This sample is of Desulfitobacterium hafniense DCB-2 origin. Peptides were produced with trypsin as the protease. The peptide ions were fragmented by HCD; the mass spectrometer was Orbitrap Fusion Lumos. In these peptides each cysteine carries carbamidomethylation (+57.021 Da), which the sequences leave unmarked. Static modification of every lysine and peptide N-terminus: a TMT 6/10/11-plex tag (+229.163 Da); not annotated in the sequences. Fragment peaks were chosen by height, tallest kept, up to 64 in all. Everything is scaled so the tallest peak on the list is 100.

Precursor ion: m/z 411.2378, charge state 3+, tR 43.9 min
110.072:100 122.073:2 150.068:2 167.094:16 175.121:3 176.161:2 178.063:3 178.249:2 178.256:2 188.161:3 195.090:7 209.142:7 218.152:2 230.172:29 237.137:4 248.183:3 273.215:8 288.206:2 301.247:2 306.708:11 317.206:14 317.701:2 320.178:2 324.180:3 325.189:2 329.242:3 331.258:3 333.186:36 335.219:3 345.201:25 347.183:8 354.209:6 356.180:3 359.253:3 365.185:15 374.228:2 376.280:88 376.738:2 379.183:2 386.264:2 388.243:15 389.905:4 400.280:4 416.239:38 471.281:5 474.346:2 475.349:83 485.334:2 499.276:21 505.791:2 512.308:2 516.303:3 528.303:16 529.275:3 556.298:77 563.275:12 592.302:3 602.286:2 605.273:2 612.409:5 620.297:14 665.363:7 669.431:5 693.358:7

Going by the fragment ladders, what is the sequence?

Precursor m/z = 411.2378, charge = 3+, neutral mass = 1230.692 Da.

y series from the C-terminal end, starting value H2O + H+ (19.018):
y1 376.280: +357.262 = K(+229.16)
y2 475.349: +99.069 = V
y3 612.409: +137.060 = H
y4 669.431: +57.022 = G
From the final y ion to the full peptide (MH+): 562.27 = a gap that fits M(+15.99) + W, after taking off the terminal +229.16 (order open)

b series, reading in from the N-terminus, initial value a proton (1.007):
b1 345.201: +344.194 = D with the terminal +229.16
b2 416.239: +71.038 = A
b3 563.275: +147.036 = M(+15.99)
b4 620.297: +57.022 = G
What remains between the final b ion and the whole peptide (MH+, less water)? 593.39 = a stretch that the mass alone does not identify

Spectrum assigned to DAM[Oxidation]GHVK (calc. 1230.680 Da).

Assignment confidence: 99%
Peak assignments: 376.280 y1 +K, 475.349 y2 +V, 612.409 y3 +H, 306.708 y3^2+, 669.431 y4 +G, 335.219 y4^2+, 345.201 b1 +D, 416.239 b2 +A, 563.275 b3 +M[Oxidation], 620.297 b4 +G, 379.183 b5^2+ +H, 359.253 y1-NH3, 499.276 b3-CH4SO, 556.298 b4-CH4SO, 602.286 b4-H2O, 693.358 b5-CH4SO, 317.206 a1, 388.243 a2, 592.302 a4, 389.905 p-CH4SO^3+, 167.094 int(GH-CO), 195.090 int(GH), 209.142 int(HV-CO), 237.137 int(HV), 110.072 Imm-H, 230.172 whole tag